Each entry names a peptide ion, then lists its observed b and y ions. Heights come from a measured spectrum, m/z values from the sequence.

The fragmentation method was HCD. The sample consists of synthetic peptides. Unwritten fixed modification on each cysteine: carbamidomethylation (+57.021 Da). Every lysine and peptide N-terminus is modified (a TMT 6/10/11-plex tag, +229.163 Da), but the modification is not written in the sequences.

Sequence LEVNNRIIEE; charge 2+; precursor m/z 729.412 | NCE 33
> 277.103 60 <y2>
> 343.254 290 <b1>
> 390.187 50 <y3>
> 472.297 320 <b2>
> 478.280 440 <b6 2+>
> 534.822 180 <b7 2+>
> 571.365 170 <b3>
> 591.364 250 <b8 2+>
> 655.885 1000 <b9 2+>
> 659.372 60 <y5>
> 685.408 150 <b4>
> 773.415 50 <y6>
> 799.451 60 <b5>
> 887.458 110 <y7>
> 986.527 230 <y8>
> 1115.569 320 <y9>

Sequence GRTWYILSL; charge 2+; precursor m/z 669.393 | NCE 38
> 132.102 170 <y1>
> 219.134 570 <y2>
> 287.192 10 <b1>
> 332.218 50 <y3>
> 365.714 140 <b4 2+>
> 443.293 40 <b2>
> 447.245 810 <b5 2+>
> 503.787 1000 <b6 2+>
> 544.340 20 <b3>
> 560.329 710 <b7 2+>
> 603.845 330 <b8 2+>
> 730.420 50 <b4>
> 893.483 270 <b5>
> 895.492 30 <y7>
> 1006.567 230 <b6>
> 1119.651 80 <b7>

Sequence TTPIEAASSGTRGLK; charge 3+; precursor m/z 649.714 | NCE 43
> 331.218 900 <b1>
> 351.745 60 <y4 2+>
> 376.276 1000 <y1>
> 430.779 60 <y6 2+>
> 432.266 830 <b2>
> 474.295 130 <y7 2+>
> 489.360 120 <y2>
> 517.811 50 <y8 2+>
> 546.381 570 <y3>
> 553.330 60 <y9 2+>
> 588.849 330 <y10 2+>
> 642.402 310 <b4>
> 653.370 110 <y11 2+>
> 701.380 70 <b12 2+>
> 709.912 60 <y12 2+>
> 758.438 460 <y13 2+>
> 771.445 370 <b5>
> 808.962 130 <y14 2+>
> 842.482 140 <b6>
> 913.519 70 <b7>
> 947.584 30 <y7>
> 1000.551 30 <b8>
> 1034.616 90 <y8>
> 1105.653 80 <y9>
> 1176.690 90 <y10>
> 1305.732 90 <y11>
> 1418.816 40 <y12>
> 1515.869 50 <y13>

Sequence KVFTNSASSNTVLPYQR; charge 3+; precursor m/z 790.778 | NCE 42
> 175.119 800 <y1>
> 282.150 60 <y4 2+>
> 294.218 430 <b1 2+>
> 303.178 150 <y2>
> 343.752 430 <b2 2+>
> 417.286 480 <b3 2+>
> 466.241 130 <y3>
> 467.810 400 <b4 2+>
> 524.831 960 <b5 2+>
> 563.294 1000 <y4>
> 568.347 660 <b6 2+>
> 587.428 430 <b1>
> 603.866 420 <b7 2+>
> 647.382 290 <b8 2+>
> 676.378 340 <y5>
> 686.497 150 <b2>
> 690.898 90 <b9 2+>
> 747.919 170 <b10 2+>
> 775.446 240 <y6>
> 798.443 50 <b11 2+>
> 833.565 90 <b3>
> 876.494 110 <y7>
> 934.613 60 <b4>
> 990.537 90 <y8>
> 1048.656 100 <b5>
> 1077.569 100 <y9>
> 1135.688 40 <b6>
> 1164.601 140 <y10>
> 1235.638 50 <y11>
> 1322.670 40 <y12>
> 1436.713 20 <y13>

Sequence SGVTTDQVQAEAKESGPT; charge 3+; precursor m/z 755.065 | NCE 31
> 217.118 800 <y2>
> 274.140 300 <y3>
> 473.292 300 <b3>
> 574.340 200 <b4>
> 675.387 200 <b5>
> 737.391 200 <y12 2+>
> 790.414 400 <b6>
> 847.472 200 <y6>
> 887.491 400 <b13 2+>
> 918.473 1000 <b7>
> 952.012 400 <b14 2+>
> 995.528 300 <b15 2+>
> 1017.541 300 <b8>
> 1024.039 400 <b16 2+>
> 1047.552 200 <y8>
> 1118.589 300 <y9>
> 1246.648 100 <y10>

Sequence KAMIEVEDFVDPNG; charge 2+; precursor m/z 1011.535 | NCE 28
> 190.082 60 <y2>
> 287.135 710 <y3>
> 402.162 240 <y4>
> 501.230 10 <y5>
> 587.428 40 <b1>
> 630.375 80 <b7 2+>
> 648.299 20 <y6>
> 658.465 20 <b2>
> 687.889 460 <b8 2+>
> 761.423 380 <b9 2+>
> 789.506 30 <b3>
> 810.957 210 <b10 2+>
> 868.471 1000 <b11 2+>
> 902.590 40 <b4>
> 916.997 30 <b12 2+>
> 974.018 20 <b13 2+>
> 1031.632 60 <b5>
> 1130.701 40 <b6>
> 1259.743 40 <b7>
> 1374.770 60 <b8>
> 1521.839 50 <b9>
> 1620.907 60 <b10>
> 1735.934 70 <b11>

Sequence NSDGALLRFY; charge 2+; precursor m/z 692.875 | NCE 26
> 182.081 10 <y1>
> 329.150 70 <y2>
> 344.213 90 <b1>
> 431.245 30 <b2>
> 485.251 20 <y3>
> 528.804 490 <b8 2+>
> 546.272 940 <b3>
> 598.335 20 <y4>
> 602.338 230 <b9 2+>
> 603.294 10 <b4>
> 674.331 130 <b5>
> 711.419 30 <y5>
> 782.456 10 <y6>
> 787.415 200 <b6>
> 839.477 1000 <y7>
> 900.499 90 <b7>
> 954.504 40 <y8>
> 1041.536 80 <y9>